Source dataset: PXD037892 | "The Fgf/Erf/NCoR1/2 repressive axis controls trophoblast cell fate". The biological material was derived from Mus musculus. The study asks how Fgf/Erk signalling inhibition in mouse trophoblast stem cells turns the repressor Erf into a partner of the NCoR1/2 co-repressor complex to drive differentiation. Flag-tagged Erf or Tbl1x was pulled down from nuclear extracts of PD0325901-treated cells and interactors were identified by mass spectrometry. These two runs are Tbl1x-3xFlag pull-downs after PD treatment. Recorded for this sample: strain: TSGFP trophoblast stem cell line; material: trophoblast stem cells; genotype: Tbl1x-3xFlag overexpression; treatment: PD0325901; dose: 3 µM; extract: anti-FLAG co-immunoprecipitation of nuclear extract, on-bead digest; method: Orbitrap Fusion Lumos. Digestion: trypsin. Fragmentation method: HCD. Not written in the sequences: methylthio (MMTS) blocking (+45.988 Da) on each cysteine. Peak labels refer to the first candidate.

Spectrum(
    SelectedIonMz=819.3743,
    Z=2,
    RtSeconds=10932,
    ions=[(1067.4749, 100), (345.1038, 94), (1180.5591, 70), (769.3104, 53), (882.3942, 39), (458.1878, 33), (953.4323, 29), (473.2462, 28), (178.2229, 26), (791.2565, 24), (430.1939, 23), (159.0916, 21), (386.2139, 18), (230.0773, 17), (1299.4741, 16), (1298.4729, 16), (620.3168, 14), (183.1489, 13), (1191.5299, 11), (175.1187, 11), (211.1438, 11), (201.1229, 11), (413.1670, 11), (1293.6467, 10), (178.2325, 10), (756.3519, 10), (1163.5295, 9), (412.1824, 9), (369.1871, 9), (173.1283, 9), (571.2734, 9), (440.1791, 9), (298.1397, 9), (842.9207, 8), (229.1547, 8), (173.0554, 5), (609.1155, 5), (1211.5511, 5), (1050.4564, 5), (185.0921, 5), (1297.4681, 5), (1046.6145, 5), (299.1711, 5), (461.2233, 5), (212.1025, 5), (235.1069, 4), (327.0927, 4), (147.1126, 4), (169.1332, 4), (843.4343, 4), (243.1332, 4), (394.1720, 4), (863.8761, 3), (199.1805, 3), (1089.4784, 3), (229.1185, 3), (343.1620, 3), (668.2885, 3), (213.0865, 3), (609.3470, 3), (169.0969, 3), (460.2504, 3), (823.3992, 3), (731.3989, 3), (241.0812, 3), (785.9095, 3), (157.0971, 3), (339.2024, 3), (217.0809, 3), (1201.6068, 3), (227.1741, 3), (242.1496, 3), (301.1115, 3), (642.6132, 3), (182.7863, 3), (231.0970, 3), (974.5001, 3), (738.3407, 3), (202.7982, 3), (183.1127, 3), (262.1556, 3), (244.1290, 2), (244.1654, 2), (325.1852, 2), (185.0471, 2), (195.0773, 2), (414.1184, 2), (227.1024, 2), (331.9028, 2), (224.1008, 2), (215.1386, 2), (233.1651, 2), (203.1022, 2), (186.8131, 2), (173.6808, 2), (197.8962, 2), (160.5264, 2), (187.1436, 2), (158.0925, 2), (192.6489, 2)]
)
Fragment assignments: 175.1187 y(1)+; 386.2139 y(3)+; 473.2462 y(4)+; 620.3168 y(5)+; 769.3104 y(6)+; 882.3942 y(7)+; 953.4323 y(8)+; 1067.4749 y(9)+; 1180.5591 y(10)+; 1293.6467 y(11)+; 173.0554 b(2)+; 230.0773 b(3)+; 345.1038 b(4)+; 458.1878 b(5)+; 571.2734 b(6)+; 756.3519 b(8)+; 158.0925 y(1)-NH3+; 369.1871 y(3)-NH3+; 1050.4564 y(9)-NH3+; 1163.5295 y(10)-NH3+; 327.0927 b(4)-H2O+; 440.1791 b(5)-H2O+; 668.2885 b(7)-NH3+; 738.3407 b(8)-H2O+; 430.1939 a(5)+; 157.0971 int SP-CO; 185.0921 int SP; 199.1805 int II-CO; 201.1229 int DI-CO; 212.1025 int PN; 227.1741 int II; 229.1185 int DI; 235.1069 int FS; 299.1711 int INA; 343.1620 int GGDI
Shortlist:
* DGGDIINALCFSPNR (99%)
Mods: only the fixed ones
Calculated mass: 1636.7338 Da
Precursor mass error: +0.2 ppm
Protein: Small ribosomal subunit protein RACK1 (Rack1, P68040)
Measured neutral mass: 1636.734 Da
Specificity: one end was not made by the enzyme
Stretches of unproven order: D1-G2, P13-N14